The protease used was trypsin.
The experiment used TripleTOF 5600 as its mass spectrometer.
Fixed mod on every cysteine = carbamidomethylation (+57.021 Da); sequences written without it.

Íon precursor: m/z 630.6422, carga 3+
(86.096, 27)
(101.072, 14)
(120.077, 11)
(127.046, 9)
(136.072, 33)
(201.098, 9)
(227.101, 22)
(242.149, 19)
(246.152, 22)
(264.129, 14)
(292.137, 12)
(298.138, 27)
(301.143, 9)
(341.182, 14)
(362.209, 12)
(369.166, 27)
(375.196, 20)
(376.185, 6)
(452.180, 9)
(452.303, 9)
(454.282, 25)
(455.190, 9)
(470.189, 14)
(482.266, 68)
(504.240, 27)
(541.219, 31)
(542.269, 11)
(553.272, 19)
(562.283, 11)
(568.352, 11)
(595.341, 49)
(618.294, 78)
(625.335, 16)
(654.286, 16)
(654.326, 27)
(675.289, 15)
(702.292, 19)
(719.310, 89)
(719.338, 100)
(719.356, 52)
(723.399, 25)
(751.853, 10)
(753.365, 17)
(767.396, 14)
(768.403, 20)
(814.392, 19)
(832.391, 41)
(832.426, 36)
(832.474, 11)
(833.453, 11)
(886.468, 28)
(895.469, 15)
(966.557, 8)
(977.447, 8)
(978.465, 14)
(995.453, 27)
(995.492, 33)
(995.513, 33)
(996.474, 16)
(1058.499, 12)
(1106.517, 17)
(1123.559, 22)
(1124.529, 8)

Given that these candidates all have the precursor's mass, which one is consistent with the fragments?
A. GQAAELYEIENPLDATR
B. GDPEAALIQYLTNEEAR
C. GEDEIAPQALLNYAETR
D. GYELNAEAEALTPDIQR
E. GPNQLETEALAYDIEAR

B (GDPEAALIQYLTNEEAR).

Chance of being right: 99%
Fragment ions:
- 86.096: immonium L/I
- 101.072: immonium Q
- 246.152: y2
- 375.196: y3
- 452.180: b5-H2O
- 470.189: b5
- 482.266: int PEAAL
- 504.240: y4
- 541.219: b6
- 553.272: y9-H2O^2+
- 562.283: y9^2+
- 618.294: y5
- 654.326: b7
- 702.292: y6-NH3
- 719.338: y6
- 767.396: b8
- 814.392: y7-H2O
- 832.426: y7
- 895.469: b9
- 978.465: y8-NH3
- 995.492: y8
- 1058.499: b10
- 1106.517: y9-NH3
- 1123.559: y9